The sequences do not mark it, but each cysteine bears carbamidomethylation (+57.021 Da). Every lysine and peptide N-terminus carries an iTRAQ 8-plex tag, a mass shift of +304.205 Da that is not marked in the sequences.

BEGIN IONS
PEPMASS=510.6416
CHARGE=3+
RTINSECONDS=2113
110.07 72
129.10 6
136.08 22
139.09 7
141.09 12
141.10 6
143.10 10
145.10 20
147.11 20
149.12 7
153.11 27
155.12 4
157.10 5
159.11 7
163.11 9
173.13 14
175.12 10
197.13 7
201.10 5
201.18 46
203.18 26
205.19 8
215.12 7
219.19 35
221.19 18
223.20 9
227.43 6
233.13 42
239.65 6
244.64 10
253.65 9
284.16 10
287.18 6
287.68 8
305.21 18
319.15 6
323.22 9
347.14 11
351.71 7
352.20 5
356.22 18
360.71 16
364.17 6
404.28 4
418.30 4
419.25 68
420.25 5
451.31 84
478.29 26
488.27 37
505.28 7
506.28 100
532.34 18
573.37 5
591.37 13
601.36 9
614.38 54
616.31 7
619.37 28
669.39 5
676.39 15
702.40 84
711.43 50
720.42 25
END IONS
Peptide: NSITVPYK [99%]
Mods: only the fixed ones | Formula: C56[13C]14H116N16[15N]2O19 | Calculated mass: 1528.9075 Da | Bond coverage: 7 of 7 | Residues the ladder does not order: none
Fragment assignments:
136.08 immonium Y
197.13 internal-VP
356.22 y3++
419.25 b1+
451.31 y1+
478.29 a2+
488.27 b2-H2O+
506.28 b2+
591.37 a3+
601.36 b3-H2O+
614.38 y2+
619.37 b3+
702.40 b4-H2O+
711.43 y3+
720.42 b4+

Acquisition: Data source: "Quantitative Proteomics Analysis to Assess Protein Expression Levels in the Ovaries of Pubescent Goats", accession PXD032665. Organism of origin: Capra hircus. Sample details: strain: Anhui white goat; material: ovary; itraq mix: prepubertal and pubertal ovaries. Proteins were subjected to digestion with trypsin. Note that the instrument was Q Exactive HF.